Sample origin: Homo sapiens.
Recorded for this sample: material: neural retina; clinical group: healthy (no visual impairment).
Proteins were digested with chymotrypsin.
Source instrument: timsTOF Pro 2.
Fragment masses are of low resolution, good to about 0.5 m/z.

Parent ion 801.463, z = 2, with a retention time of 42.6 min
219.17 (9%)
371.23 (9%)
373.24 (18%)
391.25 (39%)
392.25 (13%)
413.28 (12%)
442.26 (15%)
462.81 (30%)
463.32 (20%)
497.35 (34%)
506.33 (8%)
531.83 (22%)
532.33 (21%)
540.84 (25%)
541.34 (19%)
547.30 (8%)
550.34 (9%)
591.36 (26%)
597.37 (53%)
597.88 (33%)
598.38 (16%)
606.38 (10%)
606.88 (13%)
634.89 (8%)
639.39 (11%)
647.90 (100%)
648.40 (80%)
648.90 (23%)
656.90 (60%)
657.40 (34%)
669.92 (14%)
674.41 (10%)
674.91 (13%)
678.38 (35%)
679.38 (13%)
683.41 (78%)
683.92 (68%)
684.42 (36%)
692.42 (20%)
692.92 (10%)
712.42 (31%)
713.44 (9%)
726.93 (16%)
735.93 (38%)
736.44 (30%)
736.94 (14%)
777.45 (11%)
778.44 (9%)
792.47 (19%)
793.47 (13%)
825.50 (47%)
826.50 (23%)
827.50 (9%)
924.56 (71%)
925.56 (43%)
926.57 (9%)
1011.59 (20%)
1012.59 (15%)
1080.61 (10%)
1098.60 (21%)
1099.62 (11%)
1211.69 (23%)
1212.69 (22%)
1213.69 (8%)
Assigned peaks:
- 219.17: y2 +SL
- 391.25: y4 +TA
- 591.36: y6 +SI
- 678.38: y7 +S
- 777.45: y8 +V
- 497.35: b4
- 712.42: b6 +SQ
- 825.50: b7 +I
- 413.28: b7++
- 924.56: b8 +V
- 462.81: b8++
- 1011.59: b9 +S
- 506.33: b9++
- 1098.60: b10 +S
- 1211.69: b11 +I
- 606.38: b11++
- 656.90: b12++ +T
- 692.42: b13++ +A
- 373.24: y4-H2O
- 1080.61: b10-H2O
- 792.47: parent-H2O++
- 392.25: y4 isotope
- 679.38: y7 isotope
- 713.44: b6 isotope
- 826.50: b7 isotope
- 925.56: b8 isotope
- 1012.59: b9 isotope
- 1099.62: b10 isotope
- 1212.69: b11 isotope
ID: NRLISQIVSSITASL
Probability: 0.99
Modified residues: none; Formula: C69H124N20O23; Calculated mass: 1600.9148 Da; Measured neutral mass: 1600.911 Da; Order not shown by the fragments: N1-I4, S5-Q6, S14-L15